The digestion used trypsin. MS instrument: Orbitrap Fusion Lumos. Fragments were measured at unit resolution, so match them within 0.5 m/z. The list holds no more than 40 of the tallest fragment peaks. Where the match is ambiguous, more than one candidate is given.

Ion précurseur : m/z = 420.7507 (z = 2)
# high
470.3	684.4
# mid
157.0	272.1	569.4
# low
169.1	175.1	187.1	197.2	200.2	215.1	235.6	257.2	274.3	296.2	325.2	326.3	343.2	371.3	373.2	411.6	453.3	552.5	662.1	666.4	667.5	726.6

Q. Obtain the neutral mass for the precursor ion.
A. Multiplying (m/z − 1.00728) by 2 gives a neutral mass of 839.487 Da.

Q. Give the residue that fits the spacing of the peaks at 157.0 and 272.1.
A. The separation is 115.1, consistent with aspartate (D) at residue mass 115.0.

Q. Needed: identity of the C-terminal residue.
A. The residue is arginine (R).

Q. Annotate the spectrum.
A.
470.3 → y4+
684.4 → y6+
272.1 → b3+
569.4 → y5+
157.0 → b2+
453.3 → y4-NH3+
235.6 → y4++
175.1 → y1+
667.5 → y6-NH3+
373.2 → y3+

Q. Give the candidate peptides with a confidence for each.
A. GVDVPVVR
Estimated probability: 99%
Alternatives: none close

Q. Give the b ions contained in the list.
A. b2 and b3.

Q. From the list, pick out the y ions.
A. y1, y3, y4, y5 and y6.

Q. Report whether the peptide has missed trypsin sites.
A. None present.